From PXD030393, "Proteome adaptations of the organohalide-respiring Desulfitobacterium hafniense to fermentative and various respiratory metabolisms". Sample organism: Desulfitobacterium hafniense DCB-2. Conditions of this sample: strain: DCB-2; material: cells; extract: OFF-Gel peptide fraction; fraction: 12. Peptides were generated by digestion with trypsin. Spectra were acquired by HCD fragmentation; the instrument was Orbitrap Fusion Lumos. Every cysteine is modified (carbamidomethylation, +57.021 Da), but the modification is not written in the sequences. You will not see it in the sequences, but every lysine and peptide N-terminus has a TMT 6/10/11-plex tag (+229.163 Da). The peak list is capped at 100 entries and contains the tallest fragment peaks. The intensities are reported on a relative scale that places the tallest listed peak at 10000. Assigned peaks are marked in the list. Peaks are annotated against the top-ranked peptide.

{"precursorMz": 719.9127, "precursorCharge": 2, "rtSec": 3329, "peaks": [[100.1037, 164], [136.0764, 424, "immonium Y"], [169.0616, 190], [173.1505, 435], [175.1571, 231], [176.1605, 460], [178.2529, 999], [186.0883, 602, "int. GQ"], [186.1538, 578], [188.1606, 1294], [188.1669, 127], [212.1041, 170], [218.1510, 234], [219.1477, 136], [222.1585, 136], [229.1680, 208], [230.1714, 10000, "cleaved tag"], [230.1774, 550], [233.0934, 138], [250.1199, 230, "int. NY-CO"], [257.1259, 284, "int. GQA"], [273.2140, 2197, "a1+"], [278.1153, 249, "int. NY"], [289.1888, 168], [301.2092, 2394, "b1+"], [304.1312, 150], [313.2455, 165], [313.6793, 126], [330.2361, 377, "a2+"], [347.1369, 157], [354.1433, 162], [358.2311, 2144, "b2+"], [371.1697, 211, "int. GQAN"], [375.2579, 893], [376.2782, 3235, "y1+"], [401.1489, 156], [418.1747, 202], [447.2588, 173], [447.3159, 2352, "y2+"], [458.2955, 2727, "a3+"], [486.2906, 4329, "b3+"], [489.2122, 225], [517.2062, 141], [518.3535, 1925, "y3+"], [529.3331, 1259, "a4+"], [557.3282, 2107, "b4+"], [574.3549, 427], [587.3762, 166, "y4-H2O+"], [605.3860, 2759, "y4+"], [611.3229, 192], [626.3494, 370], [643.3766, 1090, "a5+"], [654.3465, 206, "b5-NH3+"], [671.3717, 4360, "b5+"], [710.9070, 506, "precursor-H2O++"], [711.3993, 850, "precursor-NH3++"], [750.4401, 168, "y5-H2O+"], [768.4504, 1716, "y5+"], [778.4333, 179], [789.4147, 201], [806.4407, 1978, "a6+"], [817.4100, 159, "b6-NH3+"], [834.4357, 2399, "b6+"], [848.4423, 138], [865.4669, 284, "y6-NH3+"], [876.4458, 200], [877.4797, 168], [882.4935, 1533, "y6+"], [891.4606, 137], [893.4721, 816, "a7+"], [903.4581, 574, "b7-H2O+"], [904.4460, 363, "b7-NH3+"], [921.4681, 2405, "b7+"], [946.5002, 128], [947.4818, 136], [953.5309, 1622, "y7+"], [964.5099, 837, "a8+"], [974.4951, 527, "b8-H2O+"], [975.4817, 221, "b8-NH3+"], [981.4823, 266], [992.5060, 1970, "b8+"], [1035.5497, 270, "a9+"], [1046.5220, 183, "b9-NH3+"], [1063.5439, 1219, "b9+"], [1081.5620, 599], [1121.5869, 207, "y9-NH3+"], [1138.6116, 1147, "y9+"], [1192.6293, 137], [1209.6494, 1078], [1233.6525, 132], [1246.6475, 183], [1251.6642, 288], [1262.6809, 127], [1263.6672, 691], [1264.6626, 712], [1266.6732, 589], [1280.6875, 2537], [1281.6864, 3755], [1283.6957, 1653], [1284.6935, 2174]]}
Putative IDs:
* AGQANYSAAK (0.99)
Molecular formula: C57[13C]8H105N15[15N]2O19; Theoretical neutral mass: 1437.7982 Da; Explained intensity: 72%; Protein match: 3-oxoacyl-[acyl-carrier-protein] reductase (Dhaf_3817, B8FRS3); Organism: Desulfitobacterium hafniense; Measured neutral mass: 1437.811 Da; Termini: one end was not made by the enzyme; Residues whose order the peaks leave open: none